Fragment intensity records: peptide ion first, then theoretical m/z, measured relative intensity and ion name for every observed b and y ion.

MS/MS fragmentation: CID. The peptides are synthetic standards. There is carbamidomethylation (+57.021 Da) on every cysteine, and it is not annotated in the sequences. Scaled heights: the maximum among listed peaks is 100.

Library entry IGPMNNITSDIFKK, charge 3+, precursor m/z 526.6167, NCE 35
171.113 Th / 3 [b(2)]
590.322 Th / 5 [y(10)^2]
627.292 Th / 3 [b(6)]
655.842 Th / 5 [y(11)^2]
704.369 Th / 93 [y(12)^2]
732.879 Th / 100 [y(13)^2]
737.419 Th / 5 [y(6)]
838.467 Th / 7 [y(7)]

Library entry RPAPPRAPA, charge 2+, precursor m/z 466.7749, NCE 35
187.108 Th / 27 [y(2)]
211.629 Th / 1 [b(4)^2]
254.161 Th / 9 [b(2)]
258.145 Th / 8 [y(3)]
260.156 Th / 1 [b(5)^2]
304.679 Th / 22 [y(6)^2]
325.198 Th / 10 [b(3)]
338.206 Th / 85 [b(6)^2]
340.198 Th / 1 [y(7)^2]
373.725 Th / 34 [b(7)^2]
388.724 Th / 17 [y(8)^2]
414.246 Th / 8 [y(4)]
422.251 Th / 26 [b(4)]
511.299 Th / 5 [y(5)]
519.304 Th / 3 [b(5)]
608.352 Th / 27 [y(6)]
675.405 Th / 3 [b(6)]
679.389 Th / 14 [y(7)]
776.441 Th / 100 [y(8)]

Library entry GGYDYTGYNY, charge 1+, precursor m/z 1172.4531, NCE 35
393.140 Th / 4 [b(4)]
459.187 Th / 3 [y(3)]
516.209 Th / 3 [y(4)]
556.204 Th / 8 [b(5)]
617.257 Th / 36 [y(5)]
657.251 Th / 23 [b(6)]
714.273 Th / 20 [b(7)]
780.320 Th / 23 [y(6)]
877.336 Th / 100 [b(8)]
895.347 Th / 7 [y(7)]
991.379 Th / 51 [b(9)]
1058.410 Th / 5 [y(8)]

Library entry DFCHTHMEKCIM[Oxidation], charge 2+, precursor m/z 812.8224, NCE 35
279.137 Th / 6 [y(2)]
399.653 Th / 1 [b(6)^2]
423.133 Th / 4 [b(3)]
439.168 Th / 12 [y(3)]
529.695 Th / 2 [b(8)^2]
533.230 Th / 2 [y(8)^2]
560.192 Th / 10 [b(4)]
567.263 Th / 19 [y(4)]
593.742 Th / 8 [b(9)^2]
601.759 Th / 13 [y(9)^2]
661.240 Th / 19 [b(5)]
673.757 Th / 31 [b(10)^2]
681.775 Th / 15 [y(10)^2]
696.305 Th / 16 [y(5)]
730.299 Th / 100 [b(11)^2]
755.309 Th / 82 [y(11)^2]
798.299 Th / 12 [b(6)]
827.346 Th / 18 [y(6)]
929.339 Th / 21 [b(7)]
964.405 Th / 32 [y(7)]
1058.382 Th / 45 [b(8)]
1065.453 Th / 22 [y(8)]
1186.477 Th / 33 [b(9)]
1202.511 Th / 9 [y(9)]
1346.507 Th / 2 [b(10)]
1459.592 Th / 5 [b(11)]

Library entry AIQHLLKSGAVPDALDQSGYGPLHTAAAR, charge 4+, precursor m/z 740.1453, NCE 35
313.187 Th / 1 [b(3)]
418.741 Th / 1 [y(8)^2]
443.562 Th / 9 [y(13)^3]
444.254 Th / 2 [b(13)^3]
447.251 Th / 2 [y(9)^2]
450.246 Th / 2 [b(4)]
489.278 Th / 2 [y(5)]
505.628 Th / 2 [b(15)^3]
510.303 Th / 3 [b(10)^2]
519.599 Th / 2 [y(15)^3]
528.783 Th / 2 [y(10)^2]
557.294 Th / 3 [y(11)^2]
559.838 Th / 29 [b(11)^2]
563.330 Th / 5 [b(5)]
586.656 Th / 1 [b(17)^3]
600.810 Th / 3 [y(12)^2]
608.364 Th / 4 [b(12)^2]
613.971 Th / 58 [y(18)^3]
615.667 Th / 10 [b(18)^3]
626.337 Th / 2 [y(6)]
634.674 Th / 2 [b(19)^3]
646.994 Th / 6 [y(19)^3]
664.839 Th / 3 [y(13)^2]
665.878 Th / 5 [b(13)^2]
676.414 Th / 14 [b(6)]
689.029 Th / 2 [b(20)^3]
689.680 Th / 7 [y(21)^3]
701.396 Th / 2 [b(14)^2]
708.036 Th / 3 [b(21)^3]
718.691 Th / 4 [y(22)^3]
722.352 Th / 13 [y(14)^2]
757.938 Th / 3 [b(15)^2]
761.389 Th / 4 [y(23)^3]
778.894 Th / 4 [y(15)^2]
799.084 Th / 4 [y(24)^3]
804.509 Th / 3 [b(7)]
814.413 Th / 9 [y(16)^2]
815.452 Th / 5 [b(16)^2]
823.768 Th / 4 [b(24)^3]
836.474 Th / 3 [y(8)]
857.450 Th / 4 [b(25)^3]
871.926 Th / 6 [y(17)^2]
879.481 Th / 4 [b(17)^2]
881.129 Th / 4 [b(26)^3]
882.465 Th / 8 [y(26)^3]
891.541 Th / 2 [b(8)]
893.495 Th / 3 [y(9)]
904.808 Th / 2 [b(27)^3]
920.453 Th / 100 [y(18)^2]
925.151 Th / 13 [y(27)^3]
928.487 Th / 2 [b(28)^3]
948.562 Th / 1 [b(9)]
951.508 Th / 2 [b(19)^2]
962.846 Th / 2 [y(28)^3]
969.987 Th / 1 [y(19)^2]
1005.506 Th / 1 [y(20)^2]
1019.600 Th / 2 [b(10)]
1033.039 Th / 2 [b(20)^2]
1034.016 Th / 2 [y(21)^2]
1056.558 Th / 2 [y(10)]
1061.550 Th / 2 [b(21)^2]
1077.532 Th / 4 [y(22)^2]
1118.668 Th / 15 [b(11)]

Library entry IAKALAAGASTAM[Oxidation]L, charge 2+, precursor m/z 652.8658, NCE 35
279.137 Th / 34 [y(2)]
313.223 Th / 7 [b(3)]
320.213 Th / 2 [b(7)^2]
350.174 Th / 14 [y(3)]
384.261 Th / 23 [b(4)]
451.222 Th / 14 [y(4)]
478.282 Th / 3 [b(11)^2]
497.345 Th / 69 [b(5)]
513.801 Th / 5 [b(12)^2]
538.254 Th / 51 [y(5)]
560.805 Th / 17 [y(12)^2]
568.382 Th / 85 [b(6)]
587.318 Th / 35 [b(13)^2]
596.324 Th / 17 [y(13)^2]
609.291 Th / 13 [y(6)]
639.419 Th / 100 [b(7)]
666.313 Th / 58 [y(7)]
696.440 Th / 19 [b(8)]
737.350 Th / 86 [y(8)]
767.477 Th / 81 [b(9)]
808.387 Th / 89 [y(9)]
854.509 Th / 28 [b(10)]
921.471 Th / 13 [y(10)]
955.557 Th / 15 [b(11)]
992.508 Th / 22 [y(11)]
1026.594 Th / 59 [b(12)]
1120.603 Th / 8 [y(12)]
1173.630 Th / 2 [b(13)]
1191.640 Th / 1 [y(13)]

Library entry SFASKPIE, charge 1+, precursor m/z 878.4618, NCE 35
306.145 Th / 6 [b(3)]
358.197 Th / 9 [y(3)]
393.177 Th / 40 [b(4)]
486.292 Th / 9 [y(4)]
521.272 Th / 28 [b(5)]
573.324 Th / 13 [y(5)]
618.325 Th / 18 [b(6)]
644.361 Th / 9 [y(6)]
731.409 Th / 100 [b(7)]
791.430 Th / 3 [y(7)]

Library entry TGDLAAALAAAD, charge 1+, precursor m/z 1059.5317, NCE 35
529.262 Th / 3 [b(6)]
531.277 Th / 2 [y(6)]
600.299 Th / 5 [b(7)]
602.314 Th / 2 [y(7)]
713.383 Th / 17 [b(8)]
784.420 Th / 28 [b(9)]
786.436 Th / 1 [y(9)]
855.457 Th / 81 [b(10)]
926.494 Th / 100 [b(11)]

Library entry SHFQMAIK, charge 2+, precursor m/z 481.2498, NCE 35
147.113 Th / 3 [y(1)]
225.098 Th / 45 [b(2)]
260.197 Th / 3 [y(2)]
331.234 Th / 3 [y(3)]
372.167 Th / 11 [b(3)]
437.734 Th / 25 [y(7)^2]
462.274 Th / 4 [y(4)]
500.225 Th / 2 [b(4)]
590.333 Th / 16 [y(5)]
631.266 Th / 3 [b(5)]
702.303 Th / 11 [b(6)]
737.401 Th / 100 [y(6)]
815.387 Th / 15 [b(7)]

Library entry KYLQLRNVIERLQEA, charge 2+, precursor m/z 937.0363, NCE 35
405.250 Th / 2 [b(3)]
460.240 Th / 1 [y(4)]
508.306 Th / 1 [b(8)^2]
564.848 Th / 2 [b(9)^2]
614.344 Th / 1 [y(10)^2]
616.341 Th / 28 [y(5)]
629.369 Th / 4 [b(10)^2]
646.392 Th / 3 [b(5)]
670.886 Th / 3 [y(11)^2]
707.420 Th / 15 [b(11)^2]
734.915 Th / 5 [y(12)^2]
745.384 Th / 8 [y(6)]
763.962 Th / 9 [b(12)^2]
791.457 Th / 9 [y(13)^2]
802.493 Th / 11 [b(6)]
827.991 Th / 13 [b(13)^2]
858.468 Th / 11 [y(7)]
872.989 Th / 11 [y(14)^2]
892.513 Th / 100 [b(14)^2]
916.536 Th / 9 [b(7)]
957.536 Th / 6 [y(8)]
1015.605 Th / 8 [b(8)]
1071.579 Th / 19 [y(9)]
1128.689 Th / 10 [b(9)]
1227.680 Th / 2 [y(10)]
1257.731 Th / 30 [b(10)]
1340.765 Th / 1 [y(11)]

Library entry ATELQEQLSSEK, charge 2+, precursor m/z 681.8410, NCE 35
276.155 Th / 5 [y(2)]
302.135 Th / 15 [b(3)]
363.187 Th / 56 [y(3)]
415.219 Th / 23 [b(4)]
450.219 Th / 97 [y(4)]
474.735 Th / 4 [y(8)^2]
531.277 Th / 5 [y(9)^2]
543.277 Th / 23 [b(5)]
563.304 Th / 42 [y(5)]
595.799 Th / 35 [y(10)^2]
646.322 Th / 11 [y(11)^2]
691.362 Th / 39 [y(6)]
800.378 Th / 17 [b(7)]
820.405 Th / 100 [y(7)]
913.463 Th / 52 [b(8)]
948.463 Th / 96 [y(8)]
1000.495 Th / 37 [b(9)]
1061.547 Th / 50 [y(9)]
1087.527 Th / 4 [b(10)]
1190.590 Th / 17 [y(10)]
1216.569 Th / 9 [b(11)]

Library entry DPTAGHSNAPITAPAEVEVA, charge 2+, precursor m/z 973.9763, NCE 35
417.234 Th / 2 [y(4)]
546.277 Th / 2 [y(5)]
579.252 Th / 2 [b(6)]
581.778 Th / 1 [b(12)^2]
617.314 Th / 1 [y(6)]
665.823 Th / 2 [b(14)^2]
666.284 Th / 2 [b(7)]
701.341 Th / 2 [b(15)^2]
714.367 Th / 60 [y(7)]
753.383 Th / 3 [y(15)^2]
765.863 Th / 9 [b(16)^2]
780.327 Th / 6 [b(8)]
781.894 Th / 2 [y(16)^2]
785.404 Th / 16 [y(8)]
815.397 Th / 24 [b(17)^2]
817.413 Th / 3 [y(17)^2]
851.364 Th / 34 [b(9)]
867.936 Th / 9 [y(18)^2]
879.918 Th / 68 [b(18)^2]
886.452 Th / 14 [y(9)]
916.463 Th / 8 [y(19)^2]
929.453 Th / 82 [b(19)^2]
948.417 Th / 3 [b(10)]
1061.501 Th / 26 [b(11)]
1096.589 Th / 24 [y(11)]
1162.549 Th / 15 [b(12)]
1167.626 Th / 5 [y(12)]
1233.586 Th / 100 [b(13)]
1330.639 Th / 1 [b(14)]
1401.676 Th / 5 [b(15)]
1530.718 Th / 5 [b(16)]
1562.781 Th / 2 [y(16)]
1629.787 Th / 6 [b(17)]

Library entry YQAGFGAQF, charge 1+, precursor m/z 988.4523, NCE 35
292.129 Th / 2 [b(2)]
294.145 Th / 2 [y(2)]
420.188 Th / 2 [b(4)]
422.203 Th / 2 [y(4)]
567.256 Th / 23 [b(5)]
569.272 Th / 14 [y(5)]
624.278 Th / 10 [b(6)]
626.293 Th / 28 [y(6)]
695.315 Th / 45 [b(7)]
697.330 Th / 78 [y(7)]
823.373 Th / 100 [b(8)]
825.389 Th / 4 [y(8)]

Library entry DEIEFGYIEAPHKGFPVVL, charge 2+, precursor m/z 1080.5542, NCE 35
358.161 Th / 4 [b(3)]
427.292 Th / 21 [y(4)]
487.203 Th / 8 [b(4)]
497.298 Th / 2 [y(9)^2]
574.360 Th / 3 [y(5)]
631.381 Th / 2 [y(6)]
634.272 Th / 6 [b(5)]
653.880 Th / 1 [y(12)^2]
691.293 Th / 7 [b(6)]
735.411 Th / 3 [y(13)^2]
759.476 Th / 21 [y(7)]
763.922 Th / 22 [y(14)^2]
765.367 Th / 10 [b(13)^2]
793.878 Th / 3 [b(14)^2]
837.456 Th / 13 [y(15)^2]
854.357 Th / 33 [b(7)]
867.412 Th / 15 [b(15)^2]
896.535 Th / 13 [y(8)]
901.977 Th / 11 [y(16)^2]
915.938 Th / 6 [b(16)^2]
958.519 Th / 7 [y(17)^2]
965.473 Th / 45 [b(17)^2]
967.441 Th / 25 [b(8)]
993.588 Th / 100 [y(9)]
1015.007 Th / 82 [b(18)^2]
1023.041 Th / 18 [y(18)^2]
1064.625 Th / 36 [y(10)]
1096.483 Th / 17 [b(9)]
1167.520 Th / 28 [b(10)]
1193.668 Th / 50 [y(11)]
1306.752 Th / 42 [y(12)]
1401.632 Th / 12 [b(12)]
1469.815 Th / 13 [y(13)]
1526.837 Th / 26 [y(14)]
1529.727 Th / 14 [b(13)]
1586.749 Th / 5 [b(14)]
1673.905 Th / 9 [y(15)]
1733.817 Th / 70 [b(15)]
1802.948 Th / 3 [y(16)]